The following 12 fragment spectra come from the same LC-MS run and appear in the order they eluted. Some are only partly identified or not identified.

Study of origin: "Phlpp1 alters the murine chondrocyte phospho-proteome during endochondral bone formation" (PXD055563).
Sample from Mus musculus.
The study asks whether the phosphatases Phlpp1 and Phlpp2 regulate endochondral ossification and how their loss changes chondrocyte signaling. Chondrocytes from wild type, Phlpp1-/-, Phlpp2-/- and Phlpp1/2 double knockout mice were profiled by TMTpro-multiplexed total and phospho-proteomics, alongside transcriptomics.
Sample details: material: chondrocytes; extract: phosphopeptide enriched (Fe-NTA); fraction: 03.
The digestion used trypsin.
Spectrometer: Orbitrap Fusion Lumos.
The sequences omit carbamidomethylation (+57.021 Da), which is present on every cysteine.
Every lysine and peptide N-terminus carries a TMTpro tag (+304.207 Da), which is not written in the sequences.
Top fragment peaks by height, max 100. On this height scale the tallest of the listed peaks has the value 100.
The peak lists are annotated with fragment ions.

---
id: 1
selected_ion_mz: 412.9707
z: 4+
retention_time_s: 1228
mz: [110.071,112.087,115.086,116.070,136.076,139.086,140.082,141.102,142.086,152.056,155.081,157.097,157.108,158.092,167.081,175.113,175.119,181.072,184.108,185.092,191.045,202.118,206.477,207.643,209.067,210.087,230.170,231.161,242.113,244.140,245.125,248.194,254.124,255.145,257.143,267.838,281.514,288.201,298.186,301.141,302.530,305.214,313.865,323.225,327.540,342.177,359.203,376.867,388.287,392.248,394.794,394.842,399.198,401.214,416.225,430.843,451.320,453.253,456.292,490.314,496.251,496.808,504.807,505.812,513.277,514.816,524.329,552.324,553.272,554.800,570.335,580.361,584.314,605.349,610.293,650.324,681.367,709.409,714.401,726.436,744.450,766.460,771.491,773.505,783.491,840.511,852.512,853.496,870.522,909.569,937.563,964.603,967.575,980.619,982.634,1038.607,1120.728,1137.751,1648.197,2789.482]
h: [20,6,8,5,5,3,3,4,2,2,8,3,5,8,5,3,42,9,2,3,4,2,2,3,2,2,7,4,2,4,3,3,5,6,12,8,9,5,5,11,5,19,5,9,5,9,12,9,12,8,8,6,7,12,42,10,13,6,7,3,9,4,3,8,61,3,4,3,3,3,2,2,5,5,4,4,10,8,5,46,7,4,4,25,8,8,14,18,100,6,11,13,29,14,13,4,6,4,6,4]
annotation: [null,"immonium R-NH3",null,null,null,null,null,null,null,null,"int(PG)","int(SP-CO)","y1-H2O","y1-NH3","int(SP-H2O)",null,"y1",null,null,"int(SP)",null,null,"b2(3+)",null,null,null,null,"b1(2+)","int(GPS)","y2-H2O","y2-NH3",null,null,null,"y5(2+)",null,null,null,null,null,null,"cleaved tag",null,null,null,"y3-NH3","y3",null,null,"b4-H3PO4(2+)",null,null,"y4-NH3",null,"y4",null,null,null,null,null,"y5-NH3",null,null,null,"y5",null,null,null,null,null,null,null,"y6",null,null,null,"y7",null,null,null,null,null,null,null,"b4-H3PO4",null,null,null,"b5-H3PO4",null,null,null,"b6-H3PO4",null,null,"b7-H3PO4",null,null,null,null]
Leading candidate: RRPS[Phospho]SPAPGPSR
Estimated probability: 75%
Could also be: RRPSS[Phospho]PAPGPSR - 25%
The peaks do not settle the modification site.
Protein: Histone H3-like centromeric protein A (Cenpa, O35216); Measured neutral mass: 1647.854 Da

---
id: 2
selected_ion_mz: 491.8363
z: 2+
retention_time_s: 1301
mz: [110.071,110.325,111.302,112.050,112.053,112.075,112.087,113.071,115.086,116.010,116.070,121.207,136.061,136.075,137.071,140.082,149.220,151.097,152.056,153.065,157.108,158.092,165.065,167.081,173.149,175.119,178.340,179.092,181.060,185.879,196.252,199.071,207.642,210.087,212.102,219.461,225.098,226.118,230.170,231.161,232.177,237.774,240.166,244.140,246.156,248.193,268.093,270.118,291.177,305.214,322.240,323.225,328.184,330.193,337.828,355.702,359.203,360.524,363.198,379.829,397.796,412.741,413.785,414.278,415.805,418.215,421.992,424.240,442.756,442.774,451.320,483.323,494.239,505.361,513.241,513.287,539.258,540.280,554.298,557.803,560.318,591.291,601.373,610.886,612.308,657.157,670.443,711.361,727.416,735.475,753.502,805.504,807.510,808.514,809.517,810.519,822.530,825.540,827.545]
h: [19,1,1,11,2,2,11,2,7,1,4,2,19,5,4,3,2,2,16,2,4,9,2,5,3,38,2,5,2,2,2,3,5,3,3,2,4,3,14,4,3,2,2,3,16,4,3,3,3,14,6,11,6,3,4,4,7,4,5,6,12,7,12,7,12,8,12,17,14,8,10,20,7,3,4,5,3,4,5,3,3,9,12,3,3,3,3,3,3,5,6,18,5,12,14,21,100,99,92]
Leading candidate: no confident match
Measured neutral mass: 981.658 Da

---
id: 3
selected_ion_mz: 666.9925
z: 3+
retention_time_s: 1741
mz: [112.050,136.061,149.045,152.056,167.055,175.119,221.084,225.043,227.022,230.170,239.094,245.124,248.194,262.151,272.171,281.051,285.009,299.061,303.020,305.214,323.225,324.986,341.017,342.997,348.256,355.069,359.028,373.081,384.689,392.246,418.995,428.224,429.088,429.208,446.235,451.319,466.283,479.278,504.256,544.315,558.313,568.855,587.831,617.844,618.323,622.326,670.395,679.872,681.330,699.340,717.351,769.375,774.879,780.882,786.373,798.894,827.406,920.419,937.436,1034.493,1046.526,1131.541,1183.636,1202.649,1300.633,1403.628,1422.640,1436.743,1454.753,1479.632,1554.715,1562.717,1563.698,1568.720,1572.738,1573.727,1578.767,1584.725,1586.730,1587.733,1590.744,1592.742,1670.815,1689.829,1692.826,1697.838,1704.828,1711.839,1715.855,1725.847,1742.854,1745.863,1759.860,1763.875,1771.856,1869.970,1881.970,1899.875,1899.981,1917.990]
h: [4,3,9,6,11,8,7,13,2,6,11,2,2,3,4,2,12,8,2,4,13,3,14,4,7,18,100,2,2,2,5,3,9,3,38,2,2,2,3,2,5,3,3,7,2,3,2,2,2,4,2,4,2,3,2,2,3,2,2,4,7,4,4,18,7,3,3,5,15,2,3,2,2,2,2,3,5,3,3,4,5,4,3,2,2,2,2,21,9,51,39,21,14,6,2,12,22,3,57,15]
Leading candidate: unidentified
Measured neutral mass: 1997.956 Da

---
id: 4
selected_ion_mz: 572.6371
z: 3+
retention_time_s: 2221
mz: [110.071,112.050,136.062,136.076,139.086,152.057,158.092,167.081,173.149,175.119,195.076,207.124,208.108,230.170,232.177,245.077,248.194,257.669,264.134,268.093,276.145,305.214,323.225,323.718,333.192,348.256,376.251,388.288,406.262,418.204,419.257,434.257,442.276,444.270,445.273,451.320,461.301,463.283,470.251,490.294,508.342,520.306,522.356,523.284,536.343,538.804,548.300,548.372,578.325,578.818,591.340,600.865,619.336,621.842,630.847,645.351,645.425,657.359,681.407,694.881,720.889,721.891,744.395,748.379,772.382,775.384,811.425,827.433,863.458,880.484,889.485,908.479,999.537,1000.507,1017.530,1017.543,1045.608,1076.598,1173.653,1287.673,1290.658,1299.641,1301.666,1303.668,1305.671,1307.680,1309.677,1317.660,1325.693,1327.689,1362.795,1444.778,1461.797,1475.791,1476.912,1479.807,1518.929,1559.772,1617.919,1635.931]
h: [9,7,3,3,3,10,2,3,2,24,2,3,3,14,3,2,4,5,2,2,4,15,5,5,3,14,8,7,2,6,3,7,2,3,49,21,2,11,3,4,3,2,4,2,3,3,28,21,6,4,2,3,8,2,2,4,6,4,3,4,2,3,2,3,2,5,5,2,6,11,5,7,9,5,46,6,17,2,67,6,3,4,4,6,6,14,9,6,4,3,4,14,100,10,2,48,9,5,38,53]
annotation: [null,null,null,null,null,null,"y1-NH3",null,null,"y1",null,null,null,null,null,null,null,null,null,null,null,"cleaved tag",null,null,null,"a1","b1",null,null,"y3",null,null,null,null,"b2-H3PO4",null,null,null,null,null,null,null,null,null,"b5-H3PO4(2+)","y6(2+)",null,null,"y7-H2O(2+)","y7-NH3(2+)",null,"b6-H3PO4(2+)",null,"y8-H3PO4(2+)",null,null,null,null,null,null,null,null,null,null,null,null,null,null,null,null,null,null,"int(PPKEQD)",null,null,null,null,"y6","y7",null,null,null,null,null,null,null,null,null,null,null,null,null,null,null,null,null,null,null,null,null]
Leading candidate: AS[Phospho]PPKEQDR
Estimated probability: 90%
PTMs: phosphorylation on S2; Theoretical neutral mass: 1714.8900 Da; Matched intensity: 23%; Bond coverage: 5 of 8; Protein: Cell division control protein 6 homolog (Cdc6, O89033); Measured neutral mass: 1714.889 Da; Order not shown by the fragments: P4-E6, Q7-D8

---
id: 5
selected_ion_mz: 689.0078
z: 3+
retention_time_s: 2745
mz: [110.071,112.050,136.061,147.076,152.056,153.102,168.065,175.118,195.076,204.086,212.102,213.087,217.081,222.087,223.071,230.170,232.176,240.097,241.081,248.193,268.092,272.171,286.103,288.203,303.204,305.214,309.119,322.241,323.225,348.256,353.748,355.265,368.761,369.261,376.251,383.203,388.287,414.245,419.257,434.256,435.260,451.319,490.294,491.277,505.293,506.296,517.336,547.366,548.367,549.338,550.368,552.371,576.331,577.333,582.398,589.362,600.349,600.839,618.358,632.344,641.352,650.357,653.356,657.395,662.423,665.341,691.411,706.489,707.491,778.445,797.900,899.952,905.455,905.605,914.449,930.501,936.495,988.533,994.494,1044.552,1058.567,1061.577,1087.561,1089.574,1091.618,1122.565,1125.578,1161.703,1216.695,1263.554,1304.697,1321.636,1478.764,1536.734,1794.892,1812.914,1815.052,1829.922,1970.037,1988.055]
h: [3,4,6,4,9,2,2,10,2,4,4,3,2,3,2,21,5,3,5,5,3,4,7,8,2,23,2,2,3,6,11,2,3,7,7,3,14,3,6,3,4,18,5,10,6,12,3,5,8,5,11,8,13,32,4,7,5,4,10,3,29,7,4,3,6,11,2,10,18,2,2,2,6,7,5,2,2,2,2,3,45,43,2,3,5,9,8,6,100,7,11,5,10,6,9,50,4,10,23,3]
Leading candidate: none found
Measured neutral mass: 2064.002 Da

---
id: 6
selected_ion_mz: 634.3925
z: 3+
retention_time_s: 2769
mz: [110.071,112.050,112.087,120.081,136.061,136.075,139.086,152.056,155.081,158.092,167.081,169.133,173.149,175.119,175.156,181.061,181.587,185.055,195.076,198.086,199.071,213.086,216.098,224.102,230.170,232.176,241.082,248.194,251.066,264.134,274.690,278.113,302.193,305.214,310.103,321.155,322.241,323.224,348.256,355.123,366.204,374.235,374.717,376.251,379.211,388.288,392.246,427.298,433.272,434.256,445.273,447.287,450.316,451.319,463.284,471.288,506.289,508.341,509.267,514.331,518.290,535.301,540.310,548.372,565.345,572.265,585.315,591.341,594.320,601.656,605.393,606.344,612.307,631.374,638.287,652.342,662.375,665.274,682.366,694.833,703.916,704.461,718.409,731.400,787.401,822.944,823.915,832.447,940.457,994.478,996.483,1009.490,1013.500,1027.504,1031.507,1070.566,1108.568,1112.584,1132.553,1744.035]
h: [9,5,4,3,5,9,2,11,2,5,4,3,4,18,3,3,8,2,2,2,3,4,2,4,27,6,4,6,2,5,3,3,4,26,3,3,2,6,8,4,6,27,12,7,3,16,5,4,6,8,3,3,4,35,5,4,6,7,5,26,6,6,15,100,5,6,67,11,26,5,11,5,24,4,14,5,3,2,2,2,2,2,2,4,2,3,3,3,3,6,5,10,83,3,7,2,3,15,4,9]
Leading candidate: none found
Measured neutral mass: 1900.156 Da

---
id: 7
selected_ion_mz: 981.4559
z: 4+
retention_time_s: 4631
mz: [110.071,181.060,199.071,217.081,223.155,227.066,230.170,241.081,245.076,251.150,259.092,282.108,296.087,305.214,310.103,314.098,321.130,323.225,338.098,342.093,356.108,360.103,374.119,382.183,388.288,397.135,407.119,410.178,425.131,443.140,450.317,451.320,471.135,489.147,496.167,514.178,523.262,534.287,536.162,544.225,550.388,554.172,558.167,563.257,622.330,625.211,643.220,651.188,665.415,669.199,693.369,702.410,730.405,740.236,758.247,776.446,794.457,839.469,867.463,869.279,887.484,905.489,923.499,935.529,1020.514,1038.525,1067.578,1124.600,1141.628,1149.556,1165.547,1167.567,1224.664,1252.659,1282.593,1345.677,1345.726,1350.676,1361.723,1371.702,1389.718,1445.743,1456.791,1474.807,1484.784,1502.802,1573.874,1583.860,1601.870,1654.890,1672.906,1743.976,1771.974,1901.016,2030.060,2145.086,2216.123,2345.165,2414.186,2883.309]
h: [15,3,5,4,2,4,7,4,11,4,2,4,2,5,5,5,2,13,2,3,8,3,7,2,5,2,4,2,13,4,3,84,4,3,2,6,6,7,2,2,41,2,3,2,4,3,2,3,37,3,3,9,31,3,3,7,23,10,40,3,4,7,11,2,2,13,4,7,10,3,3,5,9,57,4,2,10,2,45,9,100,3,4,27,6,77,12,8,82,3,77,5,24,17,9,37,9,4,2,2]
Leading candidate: no confident match
Measured neutral mass: 3921.794 Da

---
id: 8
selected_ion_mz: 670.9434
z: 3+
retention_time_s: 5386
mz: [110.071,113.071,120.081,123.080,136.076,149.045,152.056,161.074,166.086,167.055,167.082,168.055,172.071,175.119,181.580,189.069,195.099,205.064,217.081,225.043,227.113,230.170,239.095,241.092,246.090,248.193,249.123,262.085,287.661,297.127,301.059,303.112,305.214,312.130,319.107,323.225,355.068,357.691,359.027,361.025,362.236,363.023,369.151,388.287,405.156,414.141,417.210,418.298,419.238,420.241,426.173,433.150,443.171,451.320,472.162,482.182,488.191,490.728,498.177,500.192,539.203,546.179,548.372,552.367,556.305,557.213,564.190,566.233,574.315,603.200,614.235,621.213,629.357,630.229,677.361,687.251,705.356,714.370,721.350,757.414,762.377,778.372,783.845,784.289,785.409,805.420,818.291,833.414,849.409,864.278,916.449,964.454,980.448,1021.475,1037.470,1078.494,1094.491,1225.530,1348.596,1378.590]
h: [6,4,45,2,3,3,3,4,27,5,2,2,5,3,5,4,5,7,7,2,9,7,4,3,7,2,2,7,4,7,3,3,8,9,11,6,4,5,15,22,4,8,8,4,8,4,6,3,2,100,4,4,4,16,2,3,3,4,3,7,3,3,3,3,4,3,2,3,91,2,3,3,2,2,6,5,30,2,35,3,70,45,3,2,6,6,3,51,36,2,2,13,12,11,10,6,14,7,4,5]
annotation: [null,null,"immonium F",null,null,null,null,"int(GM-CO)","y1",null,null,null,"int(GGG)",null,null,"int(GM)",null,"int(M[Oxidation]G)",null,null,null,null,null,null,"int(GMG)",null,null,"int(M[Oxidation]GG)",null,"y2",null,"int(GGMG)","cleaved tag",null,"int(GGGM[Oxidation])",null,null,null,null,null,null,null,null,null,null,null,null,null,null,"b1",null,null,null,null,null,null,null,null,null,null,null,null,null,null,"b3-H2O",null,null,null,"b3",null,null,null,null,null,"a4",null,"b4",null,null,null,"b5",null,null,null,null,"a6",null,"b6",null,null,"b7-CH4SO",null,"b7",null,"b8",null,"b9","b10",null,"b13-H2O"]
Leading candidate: DPGMGAM[Oxidation]GGMGGGM[Oxidation]GGGMF
Estimated probability: 80%
Could also be: DPGMGAMGGM[Oxidation]GGGM[Oxidation]GGGMF - 10%
The peaks do not settle the modification site.
Protein: 60 kDa heat shock protein, mitochondrial (Hspd1, P63038); Measured neutral mass: 2009.808 Da

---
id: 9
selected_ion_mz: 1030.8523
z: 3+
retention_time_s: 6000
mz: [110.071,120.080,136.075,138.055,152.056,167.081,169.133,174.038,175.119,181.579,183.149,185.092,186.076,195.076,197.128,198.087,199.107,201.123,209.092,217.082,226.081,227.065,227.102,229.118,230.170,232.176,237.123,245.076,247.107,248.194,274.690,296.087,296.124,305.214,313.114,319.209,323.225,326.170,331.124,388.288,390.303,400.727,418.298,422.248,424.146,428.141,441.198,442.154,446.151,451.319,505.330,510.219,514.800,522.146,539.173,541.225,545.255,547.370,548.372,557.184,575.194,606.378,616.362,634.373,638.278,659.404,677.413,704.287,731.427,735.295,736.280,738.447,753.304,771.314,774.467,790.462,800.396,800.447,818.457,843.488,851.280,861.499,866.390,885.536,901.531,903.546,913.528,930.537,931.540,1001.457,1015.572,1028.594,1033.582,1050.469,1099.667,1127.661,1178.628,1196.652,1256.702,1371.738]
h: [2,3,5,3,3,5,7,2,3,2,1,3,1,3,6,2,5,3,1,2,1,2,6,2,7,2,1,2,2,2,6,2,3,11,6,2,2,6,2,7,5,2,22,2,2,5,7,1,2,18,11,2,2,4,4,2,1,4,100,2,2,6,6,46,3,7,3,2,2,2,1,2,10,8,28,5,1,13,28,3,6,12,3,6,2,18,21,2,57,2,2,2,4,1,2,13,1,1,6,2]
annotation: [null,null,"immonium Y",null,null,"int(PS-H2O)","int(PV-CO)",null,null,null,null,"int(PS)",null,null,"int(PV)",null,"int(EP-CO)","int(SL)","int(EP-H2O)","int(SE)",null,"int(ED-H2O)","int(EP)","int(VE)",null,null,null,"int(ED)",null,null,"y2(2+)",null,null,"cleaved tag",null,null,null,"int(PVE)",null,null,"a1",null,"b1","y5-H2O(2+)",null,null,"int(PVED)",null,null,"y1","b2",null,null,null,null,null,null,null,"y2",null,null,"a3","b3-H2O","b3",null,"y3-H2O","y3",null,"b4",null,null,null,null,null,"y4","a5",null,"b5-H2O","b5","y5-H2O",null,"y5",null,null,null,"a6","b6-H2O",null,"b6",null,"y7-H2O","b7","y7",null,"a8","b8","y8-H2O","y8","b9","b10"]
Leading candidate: LSEPSLPVEDS[Phospho]QDLYTASPEPK
Estimated probability: 95%
PTMs: phosphorylation on S11; Theoretical neutral mass: 3089.5343 Da; Matched intensity: 78%; Bond coverage: 17 of 21; Protein: Claspin (Clspn, Q80YR7); Measured neutral mass: 3089.535 Da; Order not shown by the fragments: S11-L14, T16-A17

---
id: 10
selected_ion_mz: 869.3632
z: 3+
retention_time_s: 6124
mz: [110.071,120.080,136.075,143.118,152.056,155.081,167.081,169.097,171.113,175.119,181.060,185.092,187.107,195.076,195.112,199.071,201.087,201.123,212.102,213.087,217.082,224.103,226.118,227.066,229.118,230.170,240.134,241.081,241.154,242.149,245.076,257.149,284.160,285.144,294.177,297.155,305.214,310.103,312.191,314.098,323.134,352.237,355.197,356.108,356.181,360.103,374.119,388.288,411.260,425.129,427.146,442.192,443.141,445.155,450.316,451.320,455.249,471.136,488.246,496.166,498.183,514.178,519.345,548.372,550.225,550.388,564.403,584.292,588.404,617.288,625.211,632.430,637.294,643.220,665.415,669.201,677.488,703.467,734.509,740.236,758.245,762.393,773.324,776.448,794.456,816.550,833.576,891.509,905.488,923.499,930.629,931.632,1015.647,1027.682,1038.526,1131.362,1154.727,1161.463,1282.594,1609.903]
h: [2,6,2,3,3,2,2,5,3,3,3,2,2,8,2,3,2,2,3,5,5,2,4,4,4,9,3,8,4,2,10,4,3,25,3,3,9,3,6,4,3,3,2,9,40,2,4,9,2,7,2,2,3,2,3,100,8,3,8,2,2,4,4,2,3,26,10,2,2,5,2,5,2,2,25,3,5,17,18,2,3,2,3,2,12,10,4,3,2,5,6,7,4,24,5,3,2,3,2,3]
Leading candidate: no reliable match
Measured neutral mass: 2605.068 Da

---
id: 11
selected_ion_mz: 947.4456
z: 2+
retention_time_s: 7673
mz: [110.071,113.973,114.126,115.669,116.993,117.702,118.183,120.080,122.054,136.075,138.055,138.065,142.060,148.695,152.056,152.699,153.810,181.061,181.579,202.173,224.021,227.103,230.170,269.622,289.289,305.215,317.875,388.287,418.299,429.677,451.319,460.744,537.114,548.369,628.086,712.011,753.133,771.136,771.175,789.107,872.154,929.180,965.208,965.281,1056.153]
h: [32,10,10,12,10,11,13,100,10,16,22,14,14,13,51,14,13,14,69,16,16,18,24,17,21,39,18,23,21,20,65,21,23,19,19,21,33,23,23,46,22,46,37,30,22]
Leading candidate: unknown
Measured neutral mass: 1892.877 Da

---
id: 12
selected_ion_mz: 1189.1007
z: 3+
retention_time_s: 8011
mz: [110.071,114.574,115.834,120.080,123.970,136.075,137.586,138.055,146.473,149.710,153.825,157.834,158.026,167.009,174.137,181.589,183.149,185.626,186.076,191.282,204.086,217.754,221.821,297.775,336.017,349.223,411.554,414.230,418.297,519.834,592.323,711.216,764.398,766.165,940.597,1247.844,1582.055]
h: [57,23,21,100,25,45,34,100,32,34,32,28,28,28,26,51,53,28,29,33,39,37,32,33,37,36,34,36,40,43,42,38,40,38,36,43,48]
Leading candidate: no peptide assigned
Measured neutral mass: 3564.280 Da